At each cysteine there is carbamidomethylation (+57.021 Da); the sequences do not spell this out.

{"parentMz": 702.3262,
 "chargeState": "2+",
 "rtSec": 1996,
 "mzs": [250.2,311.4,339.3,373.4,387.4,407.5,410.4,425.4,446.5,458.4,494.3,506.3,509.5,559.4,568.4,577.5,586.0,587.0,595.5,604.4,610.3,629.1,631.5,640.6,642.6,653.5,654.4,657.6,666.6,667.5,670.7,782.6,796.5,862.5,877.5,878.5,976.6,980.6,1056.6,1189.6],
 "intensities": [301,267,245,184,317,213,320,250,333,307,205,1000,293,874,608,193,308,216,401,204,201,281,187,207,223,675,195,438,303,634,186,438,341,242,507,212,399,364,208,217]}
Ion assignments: y4+ = 506.3, y5+ = 653.5, y6+ = 782.6, y9+ = 1189.6, y9++ = 595.5, b10++ = 610.3, b5-H2O+ = 604.4, y5+ M+1 = 654.4
Assignment: TLEDYEFPSHR[Label:13C(6)15N(4)] [near certain, 98%]
Chemical formula: C56[13C]6H88N12[15N]4O21
Theoretical neutral mass: 1402.6393 Da
Error: -1.0 ppm
Cleavages seen: 5 of 10
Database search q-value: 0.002
Order not fixed by the main ion series: T1-L2, E3-Y5, P8-H10

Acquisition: Material from Saccharomyces cerevisiae was analysed. Sample details: material: cells; medium: synthetic complete medium (SILAC light/heavy); time: early logarithmic phase. enzyme=trypsin. The instrument was LTQ Orbitrap Velos, and the fragmentation method was CID. Fragment m/z values are accurate only to about 0.5.